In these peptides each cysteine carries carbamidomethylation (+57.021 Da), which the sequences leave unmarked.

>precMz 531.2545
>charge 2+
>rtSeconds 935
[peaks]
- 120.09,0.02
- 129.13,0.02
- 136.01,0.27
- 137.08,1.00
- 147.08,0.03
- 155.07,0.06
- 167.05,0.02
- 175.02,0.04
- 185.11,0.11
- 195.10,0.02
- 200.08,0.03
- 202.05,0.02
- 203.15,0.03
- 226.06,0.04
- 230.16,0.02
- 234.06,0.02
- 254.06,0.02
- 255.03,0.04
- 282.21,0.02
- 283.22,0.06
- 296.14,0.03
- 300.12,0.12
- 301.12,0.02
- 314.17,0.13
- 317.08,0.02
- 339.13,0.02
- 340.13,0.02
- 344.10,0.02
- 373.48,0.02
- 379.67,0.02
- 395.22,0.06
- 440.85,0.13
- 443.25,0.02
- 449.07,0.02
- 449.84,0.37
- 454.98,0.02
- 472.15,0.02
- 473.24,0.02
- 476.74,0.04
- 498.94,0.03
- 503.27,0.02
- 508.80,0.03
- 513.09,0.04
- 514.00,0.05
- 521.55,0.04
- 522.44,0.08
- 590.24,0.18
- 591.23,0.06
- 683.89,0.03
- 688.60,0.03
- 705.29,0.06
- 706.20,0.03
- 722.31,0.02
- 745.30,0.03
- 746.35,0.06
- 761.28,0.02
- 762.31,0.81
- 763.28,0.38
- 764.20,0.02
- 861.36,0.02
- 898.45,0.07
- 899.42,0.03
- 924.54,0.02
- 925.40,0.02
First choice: YK(+8.01)GDFEER(+10.01)
Confidence: firm
Also possible: none
Modified residues: a heavy SILAC label on K2 and a heavy SILAC label on R8; Formula: C34[13C]12H66N6[15N]6O16; Calculated mass: 1060.4944 Da; Mass error: +0.0 ppm; Share of listed intensity explained: 51%; Backbone bonds with an ion: 7 of 7; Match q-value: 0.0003; Species: Saccharomyces cerevisiae
Ion assignments: 185.11 [y1]; 314.17 [y2]; 443.25 [y3]; 590.24 [y4]; 705.29 [y5]; 762.31 [y6]; 898.45 [y7]; 449.84 [y7²⁺]; 300.12 [b2]; 167.05 [y1-H2O]; 745.30 [y6-NH3]; 440.85 [y7-H2O²⁺]; 282.21 [b2-H2O]; 283.22 [b2-NH3]; 339.13 [b3-H2O]; 340.13 [b3-NH3]; 120.09 [F immonium]; 706.20 [y5 iso1]; 763.28 [y6 iso1]; 899.42 [y7 iso1]

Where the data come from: Taxon: Saccharomyces cerevisiae. Experimental condition: material: chromatin fraction. Proteolytic enzyme: trypsin. Instrument = Orbitrap Fusion; fragmentation = HCD. Fragment tolerance: 0.5 m/z.